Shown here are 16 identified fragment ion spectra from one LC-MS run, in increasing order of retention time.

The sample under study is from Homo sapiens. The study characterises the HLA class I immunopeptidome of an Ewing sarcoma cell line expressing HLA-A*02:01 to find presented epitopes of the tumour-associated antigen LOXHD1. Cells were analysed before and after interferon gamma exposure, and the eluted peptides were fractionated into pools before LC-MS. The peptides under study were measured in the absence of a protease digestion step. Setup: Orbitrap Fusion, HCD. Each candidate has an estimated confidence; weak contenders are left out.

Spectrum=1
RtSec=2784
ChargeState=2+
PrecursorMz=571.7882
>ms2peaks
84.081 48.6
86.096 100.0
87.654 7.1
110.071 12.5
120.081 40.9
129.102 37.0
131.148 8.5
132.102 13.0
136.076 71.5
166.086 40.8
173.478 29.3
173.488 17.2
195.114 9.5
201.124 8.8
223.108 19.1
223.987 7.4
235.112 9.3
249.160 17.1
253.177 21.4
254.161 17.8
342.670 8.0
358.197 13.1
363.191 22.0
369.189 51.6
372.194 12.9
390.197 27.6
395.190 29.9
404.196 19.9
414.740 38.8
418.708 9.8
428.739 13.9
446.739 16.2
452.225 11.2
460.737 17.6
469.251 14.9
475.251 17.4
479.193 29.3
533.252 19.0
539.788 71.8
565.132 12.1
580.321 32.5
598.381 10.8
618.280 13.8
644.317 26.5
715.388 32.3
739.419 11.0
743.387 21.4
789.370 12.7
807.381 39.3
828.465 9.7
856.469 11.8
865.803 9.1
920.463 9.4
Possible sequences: {"RPDM[Oxidation]KYIGF": "near certain"}
Precursor error: +2.5 ppm
Peak labels: immonium K-17 at 84.081, immonium L/I at 86.096, immonium F at 120.081, immonium Y at 136.076, y1 at 166.086, y2 at 223.108, b2 at 254.161, b3 at 369.189, b6-18^2 at 395.190, b6^2 at 404.196, b7-17^2 at 452.225, b7^2 at 460.737, parent-64^2 at 539.788, b5-64 at 580.321, b5 at 644.317, b6-64 at 743.387, b6-18 at 789.370, b6 at 807.381, b7-64 at 856.469, b7 at 920.463

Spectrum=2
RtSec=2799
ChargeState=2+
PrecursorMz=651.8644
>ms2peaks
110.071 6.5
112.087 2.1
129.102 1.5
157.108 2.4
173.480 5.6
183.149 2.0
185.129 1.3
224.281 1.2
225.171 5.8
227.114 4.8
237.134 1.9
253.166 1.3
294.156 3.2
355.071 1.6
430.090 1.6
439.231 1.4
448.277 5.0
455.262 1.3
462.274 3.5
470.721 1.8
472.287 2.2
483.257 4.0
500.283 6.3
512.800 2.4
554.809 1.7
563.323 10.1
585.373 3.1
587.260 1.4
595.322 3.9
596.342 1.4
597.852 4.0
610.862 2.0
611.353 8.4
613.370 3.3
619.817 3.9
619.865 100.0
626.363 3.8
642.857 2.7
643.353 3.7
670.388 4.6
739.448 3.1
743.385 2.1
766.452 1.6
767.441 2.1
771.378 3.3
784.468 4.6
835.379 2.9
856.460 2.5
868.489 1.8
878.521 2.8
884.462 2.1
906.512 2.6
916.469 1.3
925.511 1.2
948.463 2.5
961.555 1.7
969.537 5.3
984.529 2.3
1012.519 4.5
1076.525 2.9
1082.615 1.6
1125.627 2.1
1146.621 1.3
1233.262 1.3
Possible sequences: {"RLTEIGPRM[Oxidation]TL": "very likely"}
Precursor error: +1.3 ppm
Peak labels: immonium R-17 at 112.087, b2-17 at 253.166, b8^2 at 462.274, a4 at 472.287, b4-17 at 483.257, b4 at 500.283, a5 at 585.373, b5-17 at 596.342, b5 at 613.370, parent-64^2 at 619.865, y6-64 at 626.363, parent-18^2 at 642.857, parent-17^2 at 643.353, b6 at 670.388, a7 at 739.448, b7 at 767.441, y8-64 at 868.489, b8-17 at 906.512, y9-64 at 969.537, y10-64 at 1082.615, y10 at 1146.621

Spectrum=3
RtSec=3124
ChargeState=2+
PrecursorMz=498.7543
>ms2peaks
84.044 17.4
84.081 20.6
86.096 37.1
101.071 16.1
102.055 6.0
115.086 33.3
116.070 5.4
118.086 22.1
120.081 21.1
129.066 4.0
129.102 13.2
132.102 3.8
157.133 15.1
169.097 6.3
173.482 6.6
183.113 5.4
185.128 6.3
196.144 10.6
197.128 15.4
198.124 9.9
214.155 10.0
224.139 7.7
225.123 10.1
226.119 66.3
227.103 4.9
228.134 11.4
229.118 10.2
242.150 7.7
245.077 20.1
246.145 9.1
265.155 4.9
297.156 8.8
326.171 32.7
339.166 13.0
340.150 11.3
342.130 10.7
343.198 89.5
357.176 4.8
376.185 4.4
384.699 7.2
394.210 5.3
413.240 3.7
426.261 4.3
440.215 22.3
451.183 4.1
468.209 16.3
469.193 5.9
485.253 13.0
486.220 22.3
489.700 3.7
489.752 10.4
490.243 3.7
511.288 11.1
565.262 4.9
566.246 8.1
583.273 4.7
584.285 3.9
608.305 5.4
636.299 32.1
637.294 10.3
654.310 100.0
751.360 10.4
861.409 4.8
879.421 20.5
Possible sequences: {"QLDEPAPQV": "near certain"}
Precursor error: +1.7 ppm
Peak labels: immonium E-18 at 84.044, immonium L/I at 86.096, a1 at 101.071, immonium E at 102.055, y1 at 118.086, internal PA at 169.097, internal PQ-28 at 198.124, a2 at 214.155, b2-18 at 224.139, b2-17 at 225.123, internal PQ at 226.119, internal EP at 227.103, y2-18 at 228.134, y2-17 at 229.118, b2 at 242.150, internal DE at 245.077, y2 at 246.145, internal APQ at 297.156, y3-17 at 326.171, b3-18 at 339.166, b3-17 at 340.150, internal DEP at 342.130, y3 at 343.198, b3 at 357.176, internal PAPQ at 394.210, b4-18 at 468.209, b4-17 at 469.193, b4 at 486.220, parent-18^2 at 489.752, parent-17^2 at 490.243, y5 at 511.288, b5-18 at 565.262, b5-17 at 566.246, b5 at 583.273, b6-18 at 636.299, b6 at 654.310, b7 at 751.360, b8-18 at 861.409, b8 at 879.421

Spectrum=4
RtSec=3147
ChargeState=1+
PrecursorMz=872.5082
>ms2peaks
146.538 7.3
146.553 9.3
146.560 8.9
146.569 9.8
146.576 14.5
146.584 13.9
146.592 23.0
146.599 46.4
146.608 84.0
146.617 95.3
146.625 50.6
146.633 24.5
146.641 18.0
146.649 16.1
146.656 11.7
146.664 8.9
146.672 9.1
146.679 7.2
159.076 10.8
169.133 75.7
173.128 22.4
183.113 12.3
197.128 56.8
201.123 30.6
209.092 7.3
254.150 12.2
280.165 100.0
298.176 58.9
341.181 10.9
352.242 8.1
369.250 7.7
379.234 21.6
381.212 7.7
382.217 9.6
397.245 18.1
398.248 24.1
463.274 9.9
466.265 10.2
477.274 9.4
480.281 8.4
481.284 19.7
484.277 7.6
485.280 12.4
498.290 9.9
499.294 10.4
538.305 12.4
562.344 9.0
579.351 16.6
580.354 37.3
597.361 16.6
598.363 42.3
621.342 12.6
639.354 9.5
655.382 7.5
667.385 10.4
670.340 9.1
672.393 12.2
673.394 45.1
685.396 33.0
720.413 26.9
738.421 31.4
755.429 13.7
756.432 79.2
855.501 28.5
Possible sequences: {"VTPVTVSAV": "near certain"}
Precursor error: -0.6 ppm
Peak labels: a2 at 173.128, b2 at 201.123, b3 at 298.176, a4 at 369.250, b4-18 at 379.234, b4 at 397.245, b5-18 at 480.281, b5 at 498.290, b6-18 at 579.351, b6 at 597.361, y7 at 672.393, b8 at 755.429

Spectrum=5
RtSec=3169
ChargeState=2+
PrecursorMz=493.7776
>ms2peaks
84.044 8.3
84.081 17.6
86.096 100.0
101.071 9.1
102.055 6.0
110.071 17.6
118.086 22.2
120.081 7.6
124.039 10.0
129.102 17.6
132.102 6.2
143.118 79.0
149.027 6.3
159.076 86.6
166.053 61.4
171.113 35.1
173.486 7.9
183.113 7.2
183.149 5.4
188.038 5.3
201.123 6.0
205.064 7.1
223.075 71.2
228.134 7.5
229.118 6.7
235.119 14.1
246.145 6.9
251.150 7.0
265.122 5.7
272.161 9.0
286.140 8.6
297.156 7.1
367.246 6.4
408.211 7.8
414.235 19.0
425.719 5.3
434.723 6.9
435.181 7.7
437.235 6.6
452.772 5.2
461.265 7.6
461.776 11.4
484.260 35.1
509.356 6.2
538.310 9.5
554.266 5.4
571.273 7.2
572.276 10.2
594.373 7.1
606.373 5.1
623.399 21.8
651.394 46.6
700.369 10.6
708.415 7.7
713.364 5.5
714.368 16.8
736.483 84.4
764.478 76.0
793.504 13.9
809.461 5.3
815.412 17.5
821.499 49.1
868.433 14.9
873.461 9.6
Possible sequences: {"LPRGLGGIGM[Oxidation]": "near certain"}
Precursor error: +2.8 ppm
Peak labels: immonium L/I at 86.096, y1-64 at 102.055, y2-64 at 159.076, y1 at 166.053, a2 at 183.149, y2-18 at 205.064, y2 at 223.075, internal GLG at 228.134, y3-64 at 272.161, b3 at 367.246, y9^2 at 437.235, parent-64^2 at 461.776, internal PRGLGG at 538.310, b6 at 594.373, a7 at 623.399, b7 at 651.394, a8 at 736.483, b8 at 764.478, a9 at 793.504, y9-64 at 809.461, b9 at 821.499, y9 at 873.461

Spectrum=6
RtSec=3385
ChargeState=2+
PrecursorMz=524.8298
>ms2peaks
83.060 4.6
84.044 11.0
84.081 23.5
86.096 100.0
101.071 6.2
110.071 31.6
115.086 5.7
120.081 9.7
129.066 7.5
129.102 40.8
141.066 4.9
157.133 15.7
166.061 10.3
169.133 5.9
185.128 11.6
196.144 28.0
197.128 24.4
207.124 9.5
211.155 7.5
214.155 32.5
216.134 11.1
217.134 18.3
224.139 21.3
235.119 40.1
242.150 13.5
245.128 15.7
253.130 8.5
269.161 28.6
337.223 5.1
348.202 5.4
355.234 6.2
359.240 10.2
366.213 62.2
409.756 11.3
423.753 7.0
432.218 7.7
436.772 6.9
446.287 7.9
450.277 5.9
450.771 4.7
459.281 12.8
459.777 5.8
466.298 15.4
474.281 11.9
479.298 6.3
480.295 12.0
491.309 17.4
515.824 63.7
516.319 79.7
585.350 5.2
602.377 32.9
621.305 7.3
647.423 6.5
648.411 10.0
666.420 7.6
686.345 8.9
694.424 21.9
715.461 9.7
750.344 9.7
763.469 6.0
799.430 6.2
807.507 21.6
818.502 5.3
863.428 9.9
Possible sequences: {"QLISKIPHI": "near certain"}
Precursor error: +0.9 ppm
Peak labels: immonium Q-17 at 84.044, immonium K-17 at 84.081, immonium L/I at 86.096, a1 at 101.071, immonium H at 110.071, internal PH-28 at 207.124, a2 at 214.155, internal SK at 216.134, b2-18 at 224.139, internal PH at 235.119, b2 at 242.150, y2 at 269.161, b3-18 at 337.223, y3-18 at 348.202, b3 at 355.234, y3 at 366.213, b8-18^2 at 450.277, b8-17^2 at 450.771, b8^2 at 459.281, y4 at 479.298, parent-18^2 at 515.824, parent-17^2 at 516.319, b6-17 at 666.420, y6 at 694.424, b7-17 at 763.469, y7 at 807.507

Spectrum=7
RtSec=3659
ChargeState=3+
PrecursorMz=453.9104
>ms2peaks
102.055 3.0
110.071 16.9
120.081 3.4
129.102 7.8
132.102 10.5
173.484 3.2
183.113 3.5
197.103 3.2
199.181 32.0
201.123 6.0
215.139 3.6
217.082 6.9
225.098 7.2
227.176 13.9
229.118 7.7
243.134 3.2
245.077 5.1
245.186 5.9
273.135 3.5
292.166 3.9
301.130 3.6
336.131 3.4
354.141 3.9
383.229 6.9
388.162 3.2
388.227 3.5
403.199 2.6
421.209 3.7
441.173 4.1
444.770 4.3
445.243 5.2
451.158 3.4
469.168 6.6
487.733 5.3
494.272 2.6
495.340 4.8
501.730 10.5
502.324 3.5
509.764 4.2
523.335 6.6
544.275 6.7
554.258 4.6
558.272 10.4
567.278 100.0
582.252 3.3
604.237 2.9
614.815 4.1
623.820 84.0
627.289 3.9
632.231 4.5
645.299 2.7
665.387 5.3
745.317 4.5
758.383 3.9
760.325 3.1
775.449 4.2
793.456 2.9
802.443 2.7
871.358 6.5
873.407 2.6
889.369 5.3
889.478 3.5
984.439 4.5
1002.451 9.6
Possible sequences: {"ILDESHYKELL": "near certain"}
Precursor error: +0.9 ppm
Peak labels: immonium E at 102.055, immonium H at 110.071, y1 at 132.102, internal SH-28 at 197.103, a2 at 199.181, internal LD-28 at 201.123, internal EL-28 at 215.139, internal ES at 217.082, internal SH at 225.098, b2 at 227.176, internal LD at 229.118, internal EL at 243.134, internal DE at 245.077, y2 at 245.186, internal HY-28 at 273.135, internal YK at 292.166, internal HY at 301.130, internal ESH-18 at 336.131, internal ESH at 354.141, internal SHY at 388.162, internal YKE-18 at 403.199, internal YKE at 421.209, y7^2 at 445.243, internal DESH at 469.168, y4 at 502.324, y8^2 at 509.764, b5 at 558.272, y9^2 at 567.278, b10^2 at 614.815, y10^2 at 623.820, y5 at 665.387, y6 at 802.443, y7 at 889.478

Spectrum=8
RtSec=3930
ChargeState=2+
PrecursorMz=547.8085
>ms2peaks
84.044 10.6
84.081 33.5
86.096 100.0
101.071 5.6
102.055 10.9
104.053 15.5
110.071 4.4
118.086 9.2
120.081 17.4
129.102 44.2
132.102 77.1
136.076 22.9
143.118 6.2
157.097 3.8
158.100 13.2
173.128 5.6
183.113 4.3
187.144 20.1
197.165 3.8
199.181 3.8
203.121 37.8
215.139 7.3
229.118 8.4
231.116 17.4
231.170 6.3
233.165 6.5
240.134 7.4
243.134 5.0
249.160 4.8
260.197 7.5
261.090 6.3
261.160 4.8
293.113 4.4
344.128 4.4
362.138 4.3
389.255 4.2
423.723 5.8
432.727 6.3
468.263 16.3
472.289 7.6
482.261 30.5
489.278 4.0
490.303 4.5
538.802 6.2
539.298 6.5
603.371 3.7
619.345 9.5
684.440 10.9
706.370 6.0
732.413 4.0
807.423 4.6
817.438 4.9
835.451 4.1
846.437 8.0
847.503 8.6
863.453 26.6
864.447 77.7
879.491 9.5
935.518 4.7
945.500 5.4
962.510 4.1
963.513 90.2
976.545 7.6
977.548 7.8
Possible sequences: {"KLFTESTGVL": "near certain"}
Precursor error: +0.5 ppm
Peak labels: immonium E-18 at 84.044, immonium K-17 at 84.081, immonium L/I at 86.096, immonium E at 102.055, immonium F at 120.081, internal GV-28 at 129.102, y1 at 132.102, internal GV at 157.097, y2 at 231.170, internal LF-28 at 233.165, internal LF at 261.160, b3 at 389.255, b8-18^2 at 423.723, b8^2 at 432.727, b4-18 at 472.289, b9^2 at 482.261, b4 at 490.303, parent-18^2 at 538.802, parent-17^2 at 539.298, b5 at 619.345, b6 at 706.370, b7 at 807.423, b8-18 at 846.437, b8 at 864.447, a9 at 935.518, b9-18 at 945.500, b9 at 963.513
Another precursor seems to contribute: TITRVLYEV, 2+, precursor 547.32. Ions: y1 at 118.086, b2 at 215.139, b6 at 684.440, b7 at 847.503, y7 at 879.491, b8 at 976.545

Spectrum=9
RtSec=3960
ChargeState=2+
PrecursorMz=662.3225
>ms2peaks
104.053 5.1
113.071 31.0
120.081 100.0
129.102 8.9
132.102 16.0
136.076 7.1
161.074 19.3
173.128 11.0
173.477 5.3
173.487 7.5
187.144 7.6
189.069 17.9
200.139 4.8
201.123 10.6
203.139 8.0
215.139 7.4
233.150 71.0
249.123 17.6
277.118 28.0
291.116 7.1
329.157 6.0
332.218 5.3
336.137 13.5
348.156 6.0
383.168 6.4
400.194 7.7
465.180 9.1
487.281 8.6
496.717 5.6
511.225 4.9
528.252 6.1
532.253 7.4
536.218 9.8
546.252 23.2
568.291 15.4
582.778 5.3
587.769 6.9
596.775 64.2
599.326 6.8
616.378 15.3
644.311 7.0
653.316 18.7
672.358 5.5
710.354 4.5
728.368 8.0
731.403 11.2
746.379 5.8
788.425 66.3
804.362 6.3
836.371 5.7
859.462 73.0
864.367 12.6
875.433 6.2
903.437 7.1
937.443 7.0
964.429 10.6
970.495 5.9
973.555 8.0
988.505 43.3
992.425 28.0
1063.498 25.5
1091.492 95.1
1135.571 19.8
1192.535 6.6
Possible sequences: {"GMFEAGDRQVTL": "near certain"}
Precursor error: +1.2 ppm
Peak labels: immonium M at 104.053, immonium F at 120.081, y1 at 132.102, a2 at 161.074, internal VT-28 at 173.128, b2 at 189.069, internal VT at 201.123, y2-18 at 215.139, y2 at 233.150, internal FE-28 at 249.123, internal FE at 277.118, internal GDR at 329.157, y3 at 332.218, b3 at 336.137, internal FEA at 348.156, internal DRQ at 400.194, b4 at 465.180, b9^2 at 496.717, b5 at 536.218, b10^2 at 546.252, y10^2 at 568.291, b11-18^2 at 587.769, b11^2 at 596.775, y5 at 616.378, parent-18^2 at 653.316, y6 at 731.403, y7 at 788.425, a8 at 836.371, y8 at 859.462, b8 at 864.367, a9 at 964.429, y9-18 at 970.495, y9 at 988.505, b9 at 992.425, a10 at 1063.498, b10 at 1091.492, y10 at 1135.571, b11 at 1192.535

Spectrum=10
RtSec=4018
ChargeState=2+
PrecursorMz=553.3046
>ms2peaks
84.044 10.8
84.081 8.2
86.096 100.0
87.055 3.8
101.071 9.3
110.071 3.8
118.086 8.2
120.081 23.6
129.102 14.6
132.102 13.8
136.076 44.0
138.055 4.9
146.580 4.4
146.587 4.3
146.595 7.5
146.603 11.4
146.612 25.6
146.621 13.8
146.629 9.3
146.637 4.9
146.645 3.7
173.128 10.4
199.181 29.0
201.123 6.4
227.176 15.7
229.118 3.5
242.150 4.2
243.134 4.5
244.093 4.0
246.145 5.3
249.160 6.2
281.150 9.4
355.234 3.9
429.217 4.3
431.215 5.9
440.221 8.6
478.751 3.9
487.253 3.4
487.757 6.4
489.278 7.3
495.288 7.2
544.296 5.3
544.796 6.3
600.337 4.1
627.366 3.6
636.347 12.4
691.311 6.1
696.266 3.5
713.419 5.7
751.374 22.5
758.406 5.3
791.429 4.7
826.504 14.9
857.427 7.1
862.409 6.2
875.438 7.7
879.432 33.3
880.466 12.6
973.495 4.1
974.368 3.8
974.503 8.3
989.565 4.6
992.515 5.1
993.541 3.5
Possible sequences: {"LLQDFSRNL": "near certain"}
Precursor error: +1.7 ppm
Peak labels: immonium Q-17 at 84.044, immonium L/I at 86.096, immonium N at 87.055, immonium Q at 101.071, immonium F at 120.081, y1 at 132.102, a2 at 199.181, b2 at 227.176, y2-17 at 229.118, internal LQ at 242.150, internal QD at 244.093, y2 at 246.145, b3 at 355.234, y7-18^2 at 431.215, y7^2 at 440.221, b8-18^2 at 478.751, b8^2 at 487.757, y4 at 489.278, parent-18^2 at 544.296, parent-17^2 at 544.796, y5 at 636.347, y6 at 751.374, y7-17 at 862.409, y7 at 879.432, b8 at 974.503, y8 at 992.515

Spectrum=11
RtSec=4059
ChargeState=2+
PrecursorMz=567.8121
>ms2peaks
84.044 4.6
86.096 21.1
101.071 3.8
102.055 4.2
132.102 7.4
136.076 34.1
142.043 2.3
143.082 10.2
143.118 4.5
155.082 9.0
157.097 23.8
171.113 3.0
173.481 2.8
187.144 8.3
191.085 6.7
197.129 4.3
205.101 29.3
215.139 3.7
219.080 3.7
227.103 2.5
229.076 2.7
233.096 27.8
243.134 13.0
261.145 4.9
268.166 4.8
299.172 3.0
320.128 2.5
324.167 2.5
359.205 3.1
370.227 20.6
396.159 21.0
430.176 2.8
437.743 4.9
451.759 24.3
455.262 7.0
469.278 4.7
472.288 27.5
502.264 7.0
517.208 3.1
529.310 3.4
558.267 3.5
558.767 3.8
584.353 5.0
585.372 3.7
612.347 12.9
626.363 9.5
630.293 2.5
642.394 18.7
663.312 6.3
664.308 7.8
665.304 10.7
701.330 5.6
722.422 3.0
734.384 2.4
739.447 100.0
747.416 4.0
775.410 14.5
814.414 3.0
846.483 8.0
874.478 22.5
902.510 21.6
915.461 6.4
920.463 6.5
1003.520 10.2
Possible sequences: {"RLVNEYVEL": "very likely"}
Precursor error: +1.4 ppm
Peak labels: immonium E-18 at 84.044, immonium L/I at 86.096, immonium E at 102.055, y1 at 132.102, immonium Y at 136.076, y2-18 at 243.134, y2 at 261.145, b7^2 at 437.743, b8^2 at 502.264, a5 at 584.353, b5 at 612.347, a6 at 747.416, b6 at 775.410, a7 at 846.483, b7 at 874.478, b8 at 1003.520
Another precursor seems to contribute: TMYPGLPSRL, 2+, precursor 567.80. Ions: b2 at 233.096, b3 at 396.159, y4 at 472.288, y5 at 585.372, y6 at 642.394, y7 at 739.447, y8 at 902.510

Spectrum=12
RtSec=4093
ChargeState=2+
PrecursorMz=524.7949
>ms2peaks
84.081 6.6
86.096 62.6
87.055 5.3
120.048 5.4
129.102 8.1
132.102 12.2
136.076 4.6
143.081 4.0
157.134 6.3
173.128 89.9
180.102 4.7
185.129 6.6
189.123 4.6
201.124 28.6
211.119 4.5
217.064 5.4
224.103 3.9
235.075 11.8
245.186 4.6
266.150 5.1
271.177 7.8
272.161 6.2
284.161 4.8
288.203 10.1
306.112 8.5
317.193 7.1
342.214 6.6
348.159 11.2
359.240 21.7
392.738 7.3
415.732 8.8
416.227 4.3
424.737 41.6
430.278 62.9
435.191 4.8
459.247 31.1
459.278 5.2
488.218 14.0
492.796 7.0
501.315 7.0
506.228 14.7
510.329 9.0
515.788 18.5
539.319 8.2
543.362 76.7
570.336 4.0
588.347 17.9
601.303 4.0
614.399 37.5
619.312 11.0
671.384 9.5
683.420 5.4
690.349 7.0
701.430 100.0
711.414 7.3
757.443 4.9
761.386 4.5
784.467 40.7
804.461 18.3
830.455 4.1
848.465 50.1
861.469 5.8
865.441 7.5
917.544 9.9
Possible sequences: {"SLM[Oxidation]SALAARL": "near certain"}
Precursor error: +0.6 ppm
Peak labels: immonium L/I at 86.096, y1 at 132.102, internal AA at 143.081, internal AL-28 at 157.134, a2 at 173.128, internal AL at 185.129, b2 at 201.124, internal M[Oxidation]S-18 at 217.064, internal M[Oxidation]S at 235.075, y2-17 at 271.177, internal SAL at 272.161, b3-64 at 284.161, y2 at 288.203, internal M[Oxidation]SA at 306.112, y3-17 at 342.214, b3 at 348.159, y3 at 359.240, y8-64^2 at 392.738, y8-18^2 at 415.732, y8-17^2 at 416.227, y8^2 at 424.737, y4 at 430.278, b4 at 435.191, b9^2 at 459.247, b5-18 at 488.218, parent-64^2 at 492.796, b5 at 506.228, parent-18^2 at 515.788, y5 at 543.362, b6-18 at 601.303, y6 at 614.399, b6 at 619.312, y7-18 at 683.420, b7 at 690.349, y7 at 701.430, b8 at 761.386, y8-64 at 784.467, y8-18 at 830.455, y8 at 848.465

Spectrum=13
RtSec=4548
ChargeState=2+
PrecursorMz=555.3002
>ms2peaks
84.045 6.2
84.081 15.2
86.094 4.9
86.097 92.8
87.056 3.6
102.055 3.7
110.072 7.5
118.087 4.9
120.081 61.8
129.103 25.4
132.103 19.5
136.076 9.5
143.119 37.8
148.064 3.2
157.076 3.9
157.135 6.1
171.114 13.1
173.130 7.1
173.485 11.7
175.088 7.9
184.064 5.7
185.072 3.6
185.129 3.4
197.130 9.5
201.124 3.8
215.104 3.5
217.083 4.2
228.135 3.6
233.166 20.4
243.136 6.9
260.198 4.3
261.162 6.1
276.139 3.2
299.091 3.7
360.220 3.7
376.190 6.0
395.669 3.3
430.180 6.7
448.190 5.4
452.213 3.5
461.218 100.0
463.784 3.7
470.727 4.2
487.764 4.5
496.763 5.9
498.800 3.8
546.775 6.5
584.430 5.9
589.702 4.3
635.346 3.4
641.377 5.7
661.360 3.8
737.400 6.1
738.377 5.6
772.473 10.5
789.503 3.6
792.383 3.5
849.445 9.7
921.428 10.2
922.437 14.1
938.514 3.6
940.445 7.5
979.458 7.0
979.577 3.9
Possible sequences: {"FLDVLM[Oxidation]KEV": "very likely"}
Precursor error: +1.8 ppm
Peak labels: immonium E-18 at 84.045, immonium K-17 at 84.081, immonium L/I at 86.097, immonium E at 102.055, y1 at 118.087, immonium F at 120.081, a2 at 233.166, b2 at 261.162, b3 at 376.190, b8-18^2 at 487.764, b8^2 at 496.763, y5 at 635.346, y7 at 849.445

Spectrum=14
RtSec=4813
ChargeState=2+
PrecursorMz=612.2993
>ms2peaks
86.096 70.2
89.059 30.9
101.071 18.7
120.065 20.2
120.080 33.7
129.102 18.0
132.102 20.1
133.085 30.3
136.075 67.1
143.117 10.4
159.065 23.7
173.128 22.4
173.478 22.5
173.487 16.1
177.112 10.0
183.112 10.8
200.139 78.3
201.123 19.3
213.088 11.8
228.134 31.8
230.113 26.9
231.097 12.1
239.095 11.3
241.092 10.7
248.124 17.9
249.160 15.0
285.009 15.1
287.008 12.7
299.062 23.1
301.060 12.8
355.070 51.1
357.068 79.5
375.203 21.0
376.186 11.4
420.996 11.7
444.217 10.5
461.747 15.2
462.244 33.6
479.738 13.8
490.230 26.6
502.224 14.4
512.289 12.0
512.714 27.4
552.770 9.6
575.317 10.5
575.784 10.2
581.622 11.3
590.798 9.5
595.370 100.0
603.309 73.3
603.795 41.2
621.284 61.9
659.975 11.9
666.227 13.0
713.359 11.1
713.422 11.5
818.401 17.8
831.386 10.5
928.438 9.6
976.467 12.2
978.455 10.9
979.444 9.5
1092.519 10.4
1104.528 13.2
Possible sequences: {"NLFDISQSAQT": "near certain"}
Precursor error: +0.9 ppm
Peak labels: immonium L/I at 86.096, immonium Q at 101.071, y1 at 120.065, immonium F at 120.080, a2 at 200.139, b2 at 228.134, y2-18 at 230.113, y2-17 at 231.097, y2 at 248.124, b3 at 375.203, internal LFD at 376.186, b4 at 490.230, a5 at 575.317, b5 at 603.309, y6 at 621.284, b7 at 818.401, y8-18 at 831.386, b9 at 976.467, y9-18 at 978.455, y9-17 at 979.444, y10-17 at 1092.519, b10 at 1104.528

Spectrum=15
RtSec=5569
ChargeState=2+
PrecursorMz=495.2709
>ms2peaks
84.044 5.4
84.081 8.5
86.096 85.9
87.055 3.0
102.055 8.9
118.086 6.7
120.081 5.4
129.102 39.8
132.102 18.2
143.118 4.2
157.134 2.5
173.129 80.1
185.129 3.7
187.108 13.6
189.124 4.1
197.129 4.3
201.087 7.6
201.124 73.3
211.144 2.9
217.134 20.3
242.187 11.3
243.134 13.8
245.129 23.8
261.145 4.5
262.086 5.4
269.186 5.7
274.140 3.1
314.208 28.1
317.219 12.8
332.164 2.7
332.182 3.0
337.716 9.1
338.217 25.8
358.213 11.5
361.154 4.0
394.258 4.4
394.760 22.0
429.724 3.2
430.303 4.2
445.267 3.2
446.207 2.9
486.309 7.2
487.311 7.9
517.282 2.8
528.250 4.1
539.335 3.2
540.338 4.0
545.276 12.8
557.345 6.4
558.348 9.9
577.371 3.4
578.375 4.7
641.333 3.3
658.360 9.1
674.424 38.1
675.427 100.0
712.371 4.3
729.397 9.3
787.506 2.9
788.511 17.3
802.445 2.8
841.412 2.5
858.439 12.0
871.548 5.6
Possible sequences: {"AIM[Oxidation]NVLAEL": "near certain"}
Precursor error: +0.9 ppm
Peak labels: immonium E-18 at 84.044, immonium L/I at 86.096, immonium N at 87.055, immonium E at 102.055, y1 at 132.102, a2 at 157.134, b2 at 185.129, y2-18 at 243.134, y2 at 261.145, b3 at 332.164, y3 at 332.182, internal M[Oxidation]NV at 361.154, y4 at 445.267, b4 at 446.207, a5 at 517.282, b5-17 at 528.250, b5 at 545.276, b6-17 at 641.333, b6 at 658.360, b7-17 at 712.371, b7 at 729.397, b8-17 at 841.412, b8 at 858.439
Another precursor seems to contribute: SLLPFLKAV, 2+, precursor 494.32. Ions: y1 at 118.086, y2 at 189.124, b2 at 201.124, b3 at 314.208, y3 at 317.219, y4 at 430.303, y5 at 577.371, y6 at 674.424, y7 at 787.506

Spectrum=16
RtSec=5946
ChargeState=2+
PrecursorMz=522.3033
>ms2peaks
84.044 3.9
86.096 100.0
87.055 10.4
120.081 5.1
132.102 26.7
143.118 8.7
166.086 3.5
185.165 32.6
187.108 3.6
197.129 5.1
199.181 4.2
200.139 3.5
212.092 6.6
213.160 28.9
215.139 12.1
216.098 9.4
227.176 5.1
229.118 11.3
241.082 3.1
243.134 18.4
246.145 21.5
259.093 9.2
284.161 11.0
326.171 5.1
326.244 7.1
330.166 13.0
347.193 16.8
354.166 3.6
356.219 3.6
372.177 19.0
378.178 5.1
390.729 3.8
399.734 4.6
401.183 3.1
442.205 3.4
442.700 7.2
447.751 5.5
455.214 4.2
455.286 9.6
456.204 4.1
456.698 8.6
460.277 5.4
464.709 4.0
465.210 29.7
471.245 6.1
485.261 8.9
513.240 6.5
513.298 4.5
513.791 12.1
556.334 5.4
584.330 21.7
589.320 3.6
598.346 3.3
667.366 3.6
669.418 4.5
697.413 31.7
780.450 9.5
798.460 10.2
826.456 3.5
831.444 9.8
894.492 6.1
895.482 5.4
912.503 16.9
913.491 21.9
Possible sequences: {"VLLEEITNL": "very likely"}
Precursor error: +1.0 ppm
Peak labels: immonium E-18 at 84.044, immonium L/I at 86.096, immonium N at 87.055, y1 at 132.102, a2 at 185.165, internal IT-18 at 197.129, internal LL-28 at 199.181, b2 at 213.160, internal IT at 215.139, internal TN at 216.098, internal LL at 227.176, y2-17 at 229.118, internal EE-18 at 241.082, internal LE at 243.134, y2 at 246.145, internal EE at 259.093, b3 at 326.244, y3-17 at 330.166, y3 at 347.193, internal LEE-18 at 354.166, internal LLE at 356.219, internal LEE at 372.177, b4 at 455.286, y4 at 460.277, internal LLEE at 485.261, parent-18^2 at 513.298, parent-17^2 at 513.791, a5 at 556.334, b5 at 584.330, y5 at 589.320, a6 at 669.418, b6 at 697.413, b7-18 at 780.450, b7 at 798.460, y7 at 831.444, b8-18 at 894.492, b8-17 at 895.482, b8 at 912.503